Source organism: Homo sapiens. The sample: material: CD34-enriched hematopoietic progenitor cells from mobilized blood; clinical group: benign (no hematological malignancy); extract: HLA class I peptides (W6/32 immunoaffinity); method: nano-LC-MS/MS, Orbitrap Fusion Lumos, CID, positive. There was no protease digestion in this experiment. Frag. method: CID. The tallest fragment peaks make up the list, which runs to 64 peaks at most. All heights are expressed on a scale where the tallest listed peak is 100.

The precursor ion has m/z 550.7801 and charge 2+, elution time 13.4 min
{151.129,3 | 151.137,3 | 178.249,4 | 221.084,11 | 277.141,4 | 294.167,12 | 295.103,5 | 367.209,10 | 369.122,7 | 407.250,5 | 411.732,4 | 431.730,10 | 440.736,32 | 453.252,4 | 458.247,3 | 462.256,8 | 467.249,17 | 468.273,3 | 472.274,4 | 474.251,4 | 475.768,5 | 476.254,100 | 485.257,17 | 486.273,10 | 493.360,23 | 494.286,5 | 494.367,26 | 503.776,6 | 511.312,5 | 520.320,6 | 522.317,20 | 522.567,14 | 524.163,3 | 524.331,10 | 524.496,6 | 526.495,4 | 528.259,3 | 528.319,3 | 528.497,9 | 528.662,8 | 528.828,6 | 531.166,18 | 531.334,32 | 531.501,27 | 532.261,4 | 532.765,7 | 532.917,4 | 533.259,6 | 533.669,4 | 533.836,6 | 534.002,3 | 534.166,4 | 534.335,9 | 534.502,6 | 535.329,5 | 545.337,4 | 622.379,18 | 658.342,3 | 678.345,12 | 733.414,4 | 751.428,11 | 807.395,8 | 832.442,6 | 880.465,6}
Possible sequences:
1) HRISKEEAM (0.99)
Chemical formula: C45H77N15O15S
Precursor error: +1.1 ppm
Matched intensity: 37%
Protein's organism: Homo sapiens
Assigned peaks: 277.141: b(2)-NH3 | 294.167: b(2) | 367.209: b(6)-H2O²⁺ | 407.250: b(3) | 431.730: b(7)-H2O²⁺ | 440.736: b(7)²⁺ | 467.249: b(8)-H2O²⁺ | 476.254: b(8)²⁺ | 494.286: b(4) | 622.379: b(5) | 733.414: b(6)-H2O | 751.428: b(6) | 807.395: y(7) | 880.465: b(7)